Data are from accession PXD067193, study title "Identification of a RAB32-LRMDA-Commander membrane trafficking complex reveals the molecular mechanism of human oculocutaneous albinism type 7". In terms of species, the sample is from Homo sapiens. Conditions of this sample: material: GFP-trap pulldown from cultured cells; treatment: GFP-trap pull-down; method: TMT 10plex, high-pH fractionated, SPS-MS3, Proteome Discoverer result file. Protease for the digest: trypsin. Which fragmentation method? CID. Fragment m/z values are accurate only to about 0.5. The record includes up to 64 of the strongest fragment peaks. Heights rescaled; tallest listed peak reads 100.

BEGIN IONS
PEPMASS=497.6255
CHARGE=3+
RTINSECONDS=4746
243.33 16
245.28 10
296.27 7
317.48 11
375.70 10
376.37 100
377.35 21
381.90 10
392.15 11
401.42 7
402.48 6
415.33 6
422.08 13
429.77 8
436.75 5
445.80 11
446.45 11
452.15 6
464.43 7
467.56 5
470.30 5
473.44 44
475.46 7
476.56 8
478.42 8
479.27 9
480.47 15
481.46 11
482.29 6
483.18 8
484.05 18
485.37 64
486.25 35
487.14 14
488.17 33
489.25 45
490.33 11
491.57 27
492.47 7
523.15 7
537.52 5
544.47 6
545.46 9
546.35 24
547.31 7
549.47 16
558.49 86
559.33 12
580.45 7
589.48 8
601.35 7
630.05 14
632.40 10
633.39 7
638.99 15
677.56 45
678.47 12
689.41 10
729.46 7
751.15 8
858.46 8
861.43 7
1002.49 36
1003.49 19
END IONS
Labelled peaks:
mz,ion
376.37,y1
558.49,b11(2+)
489.25,y2
473.44,b9(2+)
1002.49,b10
488.17,b5
491.57,parent-H2O(3+)
546.35,y3
377.35,y1+i
549.47,b11-H2O(2+)
638.99,y10(2+)
490.33,y2+i
445.80,y6(2+)
381.90,y5(2+)
245.28,y2(2+)
689.41,y11(2+)
858.46,b8
429.77,b8(2+)
589.48,y9(2+)
729.46,b7
601.35,b6
547.31,y3+i
436.75,y6-H2O(2+)
Hits:
* LTVSSLQESGLK[+229.1629]	0.99
Mods: a TMT 6/10/11-plex tag on K12; Formula: C62[13C]4H116N15[15N]O22; Error: -0.5 ppm; Intensity explained: 52%; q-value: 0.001; Protein's organism: Homo sapiens; Neutral mass: 1489.855 Da; Residues the ladder does not order: none